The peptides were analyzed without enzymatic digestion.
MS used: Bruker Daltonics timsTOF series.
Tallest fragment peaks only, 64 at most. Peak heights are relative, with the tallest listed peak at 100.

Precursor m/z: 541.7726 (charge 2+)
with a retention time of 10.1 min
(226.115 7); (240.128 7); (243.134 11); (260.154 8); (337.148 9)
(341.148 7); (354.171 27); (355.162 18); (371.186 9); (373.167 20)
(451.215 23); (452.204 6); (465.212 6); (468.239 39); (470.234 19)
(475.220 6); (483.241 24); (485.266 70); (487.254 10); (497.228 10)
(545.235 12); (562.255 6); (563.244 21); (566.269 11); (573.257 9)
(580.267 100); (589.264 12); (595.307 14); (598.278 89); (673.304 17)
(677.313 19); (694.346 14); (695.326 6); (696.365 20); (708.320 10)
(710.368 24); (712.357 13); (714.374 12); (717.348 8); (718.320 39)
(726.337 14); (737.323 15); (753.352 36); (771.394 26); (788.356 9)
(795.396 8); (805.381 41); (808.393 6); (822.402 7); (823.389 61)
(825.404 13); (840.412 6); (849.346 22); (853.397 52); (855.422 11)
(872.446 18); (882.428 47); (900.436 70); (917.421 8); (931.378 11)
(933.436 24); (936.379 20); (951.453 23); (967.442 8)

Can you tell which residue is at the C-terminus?
Leucine or isoleucine, written L/I.

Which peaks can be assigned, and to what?
580.267 b5-H2O+; 598.278 b5+; 485.266 y4+; 823.389 b7+; 805.381 b7-H2O+; 468.239 y4-NH3+; 354.171 int QPQ; 710.368 y6+; 933.436 b8-H2O+; 951.453 b8+; 373.167 b3+; 677.313 b6-H2O+; 355.162 b3-H2O+; 825.404 y7+; 243.134 y2-NH3+; 371.186 y3-NH3+; 795.396 a7+; 260.154 y2+; 226.115 int PQ; 240.128 b2-H2O+; 341.148 int DPQ; 808.393 y7-NH3+; 695.326 b6+; 452.204 b4-H2O+

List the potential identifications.
EKDPQPQQL, 99%
Further peaks fit a co-eluting peptide: EVVRETGEY (2+), giving 714.374 b6+; 771.394 b7+; 853.397 y7+; 900.436 b8+